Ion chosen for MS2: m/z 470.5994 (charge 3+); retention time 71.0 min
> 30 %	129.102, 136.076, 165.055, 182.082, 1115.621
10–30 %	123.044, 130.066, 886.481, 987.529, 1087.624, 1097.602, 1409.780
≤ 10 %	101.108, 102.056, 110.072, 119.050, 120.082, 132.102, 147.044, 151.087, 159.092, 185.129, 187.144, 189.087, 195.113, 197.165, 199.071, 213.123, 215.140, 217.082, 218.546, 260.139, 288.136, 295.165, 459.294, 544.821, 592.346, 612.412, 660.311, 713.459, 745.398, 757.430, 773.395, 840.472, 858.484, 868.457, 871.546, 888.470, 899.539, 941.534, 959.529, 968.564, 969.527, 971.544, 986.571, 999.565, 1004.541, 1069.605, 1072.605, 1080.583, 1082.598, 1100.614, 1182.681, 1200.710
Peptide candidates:
  KTLLRTWSELY (secure, 99%)
Modifications: none
Monoisotopic mass: 1408.7715 Da
Measured neutral mass: 1408.776 Da
Identified fragments: Imm-Y 136.076, y1 182.082, b9 1115.621, a9 1087.624, b9-H2O 1097.602, b8-H2O 968.564, Imm-E 102.056, Imm-W 159.092, b8 986.571, y2 295.165, b8-NH3 969.527, SE internal 217.082, a7 871.546, b7 899.539, b5 612.412, a1 101.108, SE-CO internal 189.087, b6 713.459, SE-H2O internal 199.071, b2-NH3 213.123

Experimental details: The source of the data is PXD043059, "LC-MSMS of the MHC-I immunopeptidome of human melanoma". The specimen is from Homo sapiens. The peptides were measured without protease digestion. Tandem mass spectra were obtained on orbitrap.